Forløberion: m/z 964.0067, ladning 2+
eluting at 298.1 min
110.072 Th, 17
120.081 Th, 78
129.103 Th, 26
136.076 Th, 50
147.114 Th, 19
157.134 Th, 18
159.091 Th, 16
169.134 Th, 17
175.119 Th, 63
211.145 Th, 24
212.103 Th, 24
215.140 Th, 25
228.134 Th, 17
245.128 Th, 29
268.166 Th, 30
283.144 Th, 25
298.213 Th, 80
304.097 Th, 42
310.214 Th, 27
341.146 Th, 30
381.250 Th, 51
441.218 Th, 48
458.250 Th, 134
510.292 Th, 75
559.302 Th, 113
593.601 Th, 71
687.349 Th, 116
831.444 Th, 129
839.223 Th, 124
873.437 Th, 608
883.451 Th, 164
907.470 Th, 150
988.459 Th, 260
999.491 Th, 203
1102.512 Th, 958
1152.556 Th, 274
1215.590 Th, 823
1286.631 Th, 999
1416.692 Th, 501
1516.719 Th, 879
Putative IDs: {"ILALTEALNDWQTPWR": "almost certain, 99%"}
Modifications: none
Elemental formula: C89H135N23O25
Precursor mass error: -0.6 ppm
Backbone bonds with an ion: 12 of 15
Protein: RNA-directed RNA polymerase (BN1205_010020, V4ZBD1)
Taxon: Toxoplasma gondii
Observed mass: 1925.999 Da
Peaks accounted for: 159.091 is immonium W | 175.119 is y1 | 215.140 is LT internal | 228.134 is LN internal | 298.213 is b3 | 441.218 is y3-17 | 458.250 is y3 | 559.302 is y4 | 687.349 is y5 | 873.437 is y6 | 907.470 is y15^2+ | 988.459 is y7 | 1102.512 is y8 | 1215.590 is y9 | 1286.631 is y10 | 1516.719 is y12

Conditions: The study covers Homo sapiens and Toxoplasma gondii RH. Recorded for this sample: strain: RH AP2XII-1 mAID / AP2XI-2 mAID; material: infected human foreskin fibroblast cells; genotype: AP2XII-1 and AP2XI-2 conditional double knockdown (auxin-inducible degron); treatment: indole-3-acetic acid (AP2 depletion); time: 48 h; medium: DMEM with 10% fetal bovine serum. The peptides come from proteins digested with trypsin. Recorded on Q Exactive HF.